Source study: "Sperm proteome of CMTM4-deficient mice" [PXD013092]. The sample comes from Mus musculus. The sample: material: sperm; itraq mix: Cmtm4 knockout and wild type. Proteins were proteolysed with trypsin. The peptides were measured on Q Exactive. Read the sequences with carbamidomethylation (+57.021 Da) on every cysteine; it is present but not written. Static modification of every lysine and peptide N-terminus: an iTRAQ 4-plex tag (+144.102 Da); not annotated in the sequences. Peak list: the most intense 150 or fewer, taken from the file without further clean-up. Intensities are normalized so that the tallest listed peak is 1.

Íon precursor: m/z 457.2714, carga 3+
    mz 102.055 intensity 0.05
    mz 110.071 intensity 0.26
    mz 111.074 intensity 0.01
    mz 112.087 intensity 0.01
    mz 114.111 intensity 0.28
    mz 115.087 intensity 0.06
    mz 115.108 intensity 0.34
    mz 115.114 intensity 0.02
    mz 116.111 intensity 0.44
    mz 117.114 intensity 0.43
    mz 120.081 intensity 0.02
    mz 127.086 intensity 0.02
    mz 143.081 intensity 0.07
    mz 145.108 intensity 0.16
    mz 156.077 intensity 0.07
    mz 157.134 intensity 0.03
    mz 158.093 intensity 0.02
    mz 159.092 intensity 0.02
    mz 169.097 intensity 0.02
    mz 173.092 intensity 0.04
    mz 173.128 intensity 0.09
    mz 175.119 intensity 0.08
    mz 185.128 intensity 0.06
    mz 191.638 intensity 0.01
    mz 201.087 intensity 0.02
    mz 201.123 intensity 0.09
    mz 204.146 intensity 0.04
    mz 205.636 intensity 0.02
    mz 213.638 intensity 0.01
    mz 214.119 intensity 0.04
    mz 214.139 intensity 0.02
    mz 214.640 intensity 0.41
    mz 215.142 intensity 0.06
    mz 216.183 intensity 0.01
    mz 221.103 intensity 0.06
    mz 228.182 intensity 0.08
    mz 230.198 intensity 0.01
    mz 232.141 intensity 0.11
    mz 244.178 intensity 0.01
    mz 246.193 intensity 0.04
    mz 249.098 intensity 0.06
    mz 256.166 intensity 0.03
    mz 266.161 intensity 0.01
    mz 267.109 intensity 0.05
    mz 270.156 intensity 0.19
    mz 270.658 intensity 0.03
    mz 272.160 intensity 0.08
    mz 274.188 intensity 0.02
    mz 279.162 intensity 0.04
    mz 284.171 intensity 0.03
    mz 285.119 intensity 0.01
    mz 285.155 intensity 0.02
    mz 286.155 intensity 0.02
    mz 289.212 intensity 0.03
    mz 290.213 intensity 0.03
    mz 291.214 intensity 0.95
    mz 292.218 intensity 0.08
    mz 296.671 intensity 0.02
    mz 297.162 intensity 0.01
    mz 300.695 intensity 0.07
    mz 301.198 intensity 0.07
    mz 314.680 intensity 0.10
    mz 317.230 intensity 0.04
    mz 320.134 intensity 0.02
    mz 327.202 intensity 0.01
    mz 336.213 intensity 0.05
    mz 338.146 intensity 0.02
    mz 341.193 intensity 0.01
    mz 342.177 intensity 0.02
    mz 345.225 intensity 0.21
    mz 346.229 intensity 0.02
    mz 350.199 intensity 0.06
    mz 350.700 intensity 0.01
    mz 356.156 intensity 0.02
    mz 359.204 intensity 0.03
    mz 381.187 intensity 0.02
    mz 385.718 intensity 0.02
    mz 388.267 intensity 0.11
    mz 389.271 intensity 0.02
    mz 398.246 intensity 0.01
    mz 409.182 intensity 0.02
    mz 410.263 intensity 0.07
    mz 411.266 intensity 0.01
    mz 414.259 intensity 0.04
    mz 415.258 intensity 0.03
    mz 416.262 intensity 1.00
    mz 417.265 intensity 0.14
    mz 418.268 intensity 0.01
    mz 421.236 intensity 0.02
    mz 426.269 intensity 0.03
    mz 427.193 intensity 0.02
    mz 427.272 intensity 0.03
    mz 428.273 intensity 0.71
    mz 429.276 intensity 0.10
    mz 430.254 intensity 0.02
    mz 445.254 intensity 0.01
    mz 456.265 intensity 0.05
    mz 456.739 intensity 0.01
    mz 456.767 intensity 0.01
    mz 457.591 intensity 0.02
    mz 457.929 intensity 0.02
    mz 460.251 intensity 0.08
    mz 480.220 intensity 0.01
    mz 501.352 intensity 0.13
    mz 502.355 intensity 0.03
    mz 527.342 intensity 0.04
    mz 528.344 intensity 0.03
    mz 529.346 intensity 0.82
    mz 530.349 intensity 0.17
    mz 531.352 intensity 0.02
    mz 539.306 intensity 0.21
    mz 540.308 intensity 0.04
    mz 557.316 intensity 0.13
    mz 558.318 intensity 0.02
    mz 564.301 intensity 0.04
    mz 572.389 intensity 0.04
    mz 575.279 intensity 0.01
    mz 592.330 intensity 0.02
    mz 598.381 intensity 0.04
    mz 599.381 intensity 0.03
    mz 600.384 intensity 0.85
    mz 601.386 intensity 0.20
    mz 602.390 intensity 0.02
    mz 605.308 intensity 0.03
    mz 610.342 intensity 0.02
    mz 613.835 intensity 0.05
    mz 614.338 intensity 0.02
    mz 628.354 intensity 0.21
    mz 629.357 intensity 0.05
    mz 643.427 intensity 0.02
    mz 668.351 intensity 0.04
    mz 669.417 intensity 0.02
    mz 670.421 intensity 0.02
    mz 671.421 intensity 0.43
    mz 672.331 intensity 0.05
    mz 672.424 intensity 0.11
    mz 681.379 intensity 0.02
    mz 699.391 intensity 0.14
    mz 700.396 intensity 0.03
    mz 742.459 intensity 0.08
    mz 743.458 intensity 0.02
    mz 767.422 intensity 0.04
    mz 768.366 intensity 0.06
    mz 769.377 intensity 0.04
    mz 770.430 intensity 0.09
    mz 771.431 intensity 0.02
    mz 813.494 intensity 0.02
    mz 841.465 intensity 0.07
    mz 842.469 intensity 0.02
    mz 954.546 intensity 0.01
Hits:
- SLALAAAAEHK (confidence 0.99)
Modified residues: only the fixed ones | Formula: C55[13C]6H104N16[15N]2O17 | Error: -3.3 ppm | Cleavages seen: 10 of 10 | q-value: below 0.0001 | Source protein: Sperm equatorial segment protein 1 (Spesp1, Q9D5A0) | Taxon: Mus musculus
Peak labels:
102.055  E immonium
110.071  H immonium
111.074  H immonium M+1
114.111  reporter
115.087  internal AA-CO
115.108  reporter
115.114  reporter
116.111  reporter
117.114  reporter
143.081  internal AA
145.108  tag ion
157.134  internal LA-CO
173.092  internal AE-CO
185.128  internal LA
201.087  internal AE
204.146  a1
214.119  internal AAA
214.640  y2²⁺
215.142  y2²⁺ M+1
232.141  b1
249.098  internal EH-H2O
256.166  internal ALA
267.109  internal EH
270.156  y3-H2O²⁺
270.658  y3-H2O²⁺ M+1
274.188  y1-NH3
279.162  y3²⁺
285.155  internal AAAA
291.214  y1
292.218  y1 M+1
314.680  y4²⁺
317.230  a2
320.134  internal AEH-H2O
327.202  internal ALAA
338.146  internal AEH
341.193  y5-H2O²⁺
345.225  b2
346.229  b2 M+1
350.199  y5²⁺
350.700  y5²⁺ M+1
385.718  y6²⁺
388.267  a3
389.271  a3 M+1
409.182  internal AAEH
410.263  y2-H2O
411.266  y2-H2O M+1
416.262  b3
417.265  b3 M+1
418.268  b3 M+2
421.236  y7²⁺
428.273  y2
429.276  y2 M+1
501.352  a4
502.355  a4 M+1
529.346  b4
530.349  b4 M+1
531.352  b4 M+2
539.306  y3-H2O
540.308  y3-H2O M+1
557.316  y3
558.318  y3 M+1
572.389  a5
600.384  b5
601.386  b5 M+1
602.390  b5 M+2
610.342  y4-H2O
628.354  y4
629.357  y4 M+1
643.427  a6
671.421  b6
672.424  b6 M+1
681.379  y5-H2O
699.391  y5
700.396  y5 M+1
742.459  b7
743.458  b7 M+1
770.430  y6
771.431  y6 M+1
813.494  b8
841.465  y7
842.469  y7 M+1
954.546  y8